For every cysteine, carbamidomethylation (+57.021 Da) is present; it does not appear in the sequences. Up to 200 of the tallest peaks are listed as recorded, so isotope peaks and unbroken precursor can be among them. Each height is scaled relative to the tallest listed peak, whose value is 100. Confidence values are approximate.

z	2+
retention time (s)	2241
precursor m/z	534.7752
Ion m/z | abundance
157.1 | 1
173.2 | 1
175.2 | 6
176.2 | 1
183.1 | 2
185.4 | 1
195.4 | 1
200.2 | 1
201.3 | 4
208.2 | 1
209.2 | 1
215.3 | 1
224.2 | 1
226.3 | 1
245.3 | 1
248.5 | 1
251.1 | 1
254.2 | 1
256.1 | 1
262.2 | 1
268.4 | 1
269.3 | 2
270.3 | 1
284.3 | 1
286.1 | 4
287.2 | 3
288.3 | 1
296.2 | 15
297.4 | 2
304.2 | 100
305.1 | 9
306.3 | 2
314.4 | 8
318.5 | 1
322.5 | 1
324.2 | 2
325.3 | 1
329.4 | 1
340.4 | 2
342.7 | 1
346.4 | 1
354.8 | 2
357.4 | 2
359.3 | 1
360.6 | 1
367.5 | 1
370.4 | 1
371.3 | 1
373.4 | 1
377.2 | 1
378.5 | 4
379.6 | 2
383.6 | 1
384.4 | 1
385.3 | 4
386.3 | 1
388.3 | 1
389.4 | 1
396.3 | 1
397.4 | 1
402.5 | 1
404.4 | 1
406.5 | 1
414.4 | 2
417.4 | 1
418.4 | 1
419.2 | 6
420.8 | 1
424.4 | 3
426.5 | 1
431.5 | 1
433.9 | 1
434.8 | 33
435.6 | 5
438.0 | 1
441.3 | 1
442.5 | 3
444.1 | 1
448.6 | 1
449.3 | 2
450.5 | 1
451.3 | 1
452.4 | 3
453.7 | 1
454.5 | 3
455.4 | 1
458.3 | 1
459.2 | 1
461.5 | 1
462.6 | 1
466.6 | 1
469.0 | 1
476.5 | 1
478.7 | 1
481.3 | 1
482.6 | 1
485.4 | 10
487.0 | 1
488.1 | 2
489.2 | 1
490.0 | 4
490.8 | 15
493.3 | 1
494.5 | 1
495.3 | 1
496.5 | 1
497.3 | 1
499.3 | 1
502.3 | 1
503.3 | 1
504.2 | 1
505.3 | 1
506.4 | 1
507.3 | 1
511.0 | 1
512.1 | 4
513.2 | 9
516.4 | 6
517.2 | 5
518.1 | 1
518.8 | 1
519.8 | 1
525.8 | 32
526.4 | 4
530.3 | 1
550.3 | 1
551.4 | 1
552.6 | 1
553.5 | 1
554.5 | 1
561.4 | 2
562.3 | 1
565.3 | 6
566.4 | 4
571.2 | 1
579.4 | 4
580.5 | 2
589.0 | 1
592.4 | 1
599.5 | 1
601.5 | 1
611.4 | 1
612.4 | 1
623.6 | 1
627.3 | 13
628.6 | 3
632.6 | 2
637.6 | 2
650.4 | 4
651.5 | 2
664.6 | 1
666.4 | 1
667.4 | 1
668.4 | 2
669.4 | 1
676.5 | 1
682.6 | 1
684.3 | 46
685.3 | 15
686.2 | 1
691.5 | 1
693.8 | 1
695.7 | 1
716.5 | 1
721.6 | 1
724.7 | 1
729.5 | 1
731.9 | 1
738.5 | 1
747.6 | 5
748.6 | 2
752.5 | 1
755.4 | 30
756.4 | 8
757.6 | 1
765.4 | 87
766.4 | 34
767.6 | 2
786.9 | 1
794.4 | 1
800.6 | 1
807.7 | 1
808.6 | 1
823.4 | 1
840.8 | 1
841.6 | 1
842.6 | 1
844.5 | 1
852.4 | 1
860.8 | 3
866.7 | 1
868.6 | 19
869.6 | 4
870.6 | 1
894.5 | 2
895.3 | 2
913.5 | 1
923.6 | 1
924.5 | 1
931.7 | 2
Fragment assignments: 175.2 is y1 | 183.1 is b2-H2O | 296.2 is b3-H2O | 304.2 is y2 | 385.3 is b4 | 386.3 is b4 isotope | 419.2 is y3 | 424.4 is b5-H2O | 434.8 is y8^2 | 485.4 is y9^2 | 525.8 is precursor-H2O^2 | 561.4 is b6-H2O | 562.3 is b6-H2O isotope | 579.4 is b6 | 580.5 is b6 isotope | 627.3 is y5 | 650.4 is b7 | 684.3 is y6 | 685.3 is y6 isotope | 747.6 is b8-H2O | 748.6 is b8-H2O isotope | 755.4 is y7 | 756.4 is y7 isotope | 765.4 is b8 | 766.4 is b8 isotope | 868.6 is y8 | 869.6 is y8 isotope
Ranked matches:
1. VTLAGHADER	near certain, 99%
Modifications: none
Elemental formula: C44H73N15O16
Theoretical neutral mass: 1067.5360 Da
Error: -0.1 ppm
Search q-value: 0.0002
From protein: OmpA family protein (MXAN_5152, Q1D218)
Protein positions: 179-188
Neutral mass: 1067.536 Da

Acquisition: Species of origin: Myxococcus xanthus DK 1622. Conditions of this sample: strain: DK1622; material: colony cells from interaction zone; medium: CTT agar (1.5%); pairing: wild type with wild type (non-boundary); genotype: wild type. Cleavage enzyme: trypsin. Instrument used: LTQ Orbitrap Velos. Fragmentation used: CID. Fragment m/z values are accurate only to about 0.5.